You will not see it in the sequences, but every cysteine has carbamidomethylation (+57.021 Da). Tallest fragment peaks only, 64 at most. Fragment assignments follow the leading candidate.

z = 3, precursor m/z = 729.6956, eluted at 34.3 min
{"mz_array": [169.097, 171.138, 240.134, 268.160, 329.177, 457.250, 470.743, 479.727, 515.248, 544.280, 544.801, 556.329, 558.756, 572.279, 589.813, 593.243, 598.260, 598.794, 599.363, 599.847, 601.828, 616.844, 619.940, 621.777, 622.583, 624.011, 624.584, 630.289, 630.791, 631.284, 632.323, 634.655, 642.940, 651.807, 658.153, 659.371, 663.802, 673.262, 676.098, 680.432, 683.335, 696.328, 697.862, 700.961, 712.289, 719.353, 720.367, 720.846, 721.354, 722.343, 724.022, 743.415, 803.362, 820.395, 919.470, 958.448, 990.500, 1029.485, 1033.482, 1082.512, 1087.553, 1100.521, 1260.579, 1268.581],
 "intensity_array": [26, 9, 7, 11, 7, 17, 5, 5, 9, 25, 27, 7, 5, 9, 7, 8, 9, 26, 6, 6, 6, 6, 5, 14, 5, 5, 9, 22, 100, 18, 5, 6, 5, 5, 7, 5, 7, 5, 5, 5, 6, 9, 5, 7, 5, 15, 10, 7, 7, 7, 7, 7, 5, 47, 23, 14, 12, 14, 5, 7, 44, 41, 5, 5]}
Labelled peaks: y4 (457.250), y5 +D (572.279), y6 +F (719.353), y7 +T (820.395), y8 +V (919.470), y9 +A (990.500), y10 +P (1087.553), y10²⁺ (544.280), b9 (958.448), b9²⁺ (479.727), b10 +A (1029.485), b10²⁺ (515.248), b11 +A (1100.521), y7-NH3 (803.362), b11-H2O (1082.512), p-NH3³⁺ (724.022), internal AAP (240.134)
Peptide: KVEAQTEGDAAPAVTFDQGPR
Est. probability: 0.99
PTMs: none; Monoisotopic mass: 2186.0604 Da; Matched intensity: 38%; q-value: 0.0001; Organism: Toxoplasma gondii

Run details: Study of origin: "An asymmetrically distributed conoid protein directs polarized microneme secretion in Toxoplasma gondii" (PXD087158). Origin (species): Toxoplasma gondii ME49. Biotinylated proteins enriched on streptavidin magnetic beads, separated by SDS-PAGE, in-gel reduced, alkylated and trypsin-digested; peptides analysed by LC-MS/MS on Orbitrap Astral and Orbitrap Eclipse. The digestion used trypsin.